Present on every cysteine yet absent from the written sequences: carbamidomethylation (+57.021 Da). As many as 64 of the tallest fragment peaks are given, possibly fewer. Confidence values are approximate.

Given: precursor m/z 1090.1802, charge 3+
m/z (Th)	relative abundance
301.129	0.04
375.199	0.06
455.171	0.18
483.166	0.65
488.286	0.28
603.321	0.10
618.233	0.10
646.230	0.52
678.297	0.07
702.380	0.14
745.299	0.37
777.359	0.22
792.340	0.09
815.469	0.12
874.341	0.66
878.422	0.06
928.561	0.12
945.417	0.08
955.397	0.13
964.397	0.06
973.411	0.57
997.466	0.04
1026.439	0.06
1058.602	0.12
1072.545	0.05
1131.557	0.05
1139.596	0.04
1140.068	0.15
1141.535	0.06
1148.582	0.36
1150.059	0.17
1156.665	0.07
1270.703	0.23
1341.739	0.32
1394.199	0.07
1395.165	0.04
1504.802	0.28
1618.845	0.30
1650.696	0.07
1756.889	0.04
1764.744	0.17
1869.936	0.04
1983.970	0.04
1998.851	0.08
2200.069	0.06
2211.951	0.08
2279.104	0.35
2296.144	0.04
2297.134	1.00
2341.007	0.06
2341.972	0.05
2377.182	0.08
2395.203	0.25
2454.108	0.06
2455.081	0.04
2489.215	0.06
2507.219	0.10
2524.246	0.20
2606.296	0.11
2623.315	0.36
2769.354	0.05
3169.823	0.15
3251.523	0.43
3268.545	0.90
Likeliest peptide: [Formyl]-MADHYVEVPGGTNNHNYANVELIVDIAER (fairly confident)
Molecular formula: C141H214N40O48S
Precursor mass error: -2.1 ppm
Bond coverage: 17 of 28
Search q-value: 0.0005
Protein match: Biotin carboxylase (SMACR_09567, A0A8S8ZG96)
Residues: 105-133
Precursor neutral mass: 3267.519 Da
Order not shown by the fragments: M1-H4, P9-N13, N14-H15, V24-D25, A27-R29
Peak annotations:
mz,ion
301.129,internal-HY
375.199,y3
455.171,a4
483.166,b4
488.286,y4
618.233,a5
646.230,b5
702.380,y6
745.299,b6
815.469,y7
874.341,b7
945.417,a8
955.397,b8-H2O
964.397,b17²⁺
973.411,b8
1140.068,y21-NH3²⁺
1148.582,y21²⁺
1156.665,y10
1270.703,y11
1341.739,y12
1504.802,y13
1618.845,y14
1650.696,b15
1764.744,b16
1869.936,y16
1998.851,b18
2211.951,b20
2279.104,y21-NH3
2296.144,y21
2341.007,b21
2377.182,y22-H2O
2395.203,y22
2507.219,y23-NH3
2524.246,y23
2606.296,y24-NH3
2623.315,y24
2769.354,y25-NH3
3268.545,p

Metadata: The analysed material came from Sordaria macrospora. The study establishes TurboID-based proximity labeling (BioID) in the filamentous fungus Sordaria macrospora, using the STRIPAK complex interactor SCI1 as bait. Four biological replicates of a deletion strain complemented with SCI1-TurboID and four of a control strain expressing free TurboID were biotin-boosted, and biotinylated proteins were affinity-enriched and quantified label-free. Recorded for this sample: material: mycelium; medium: Sordaria Westergaard's medium with 50 nM biotin and 40 mg/L arginine; time: 4 days growth; treatment: biotin boost 10 µM, 30 min; extract: biotin affinity purification (Strep-Tactin). The digest was prepared with trypsin. Acquired on Q Exactive HF. Fragments with a clear isotope pattern were recalculated as singly charged ions.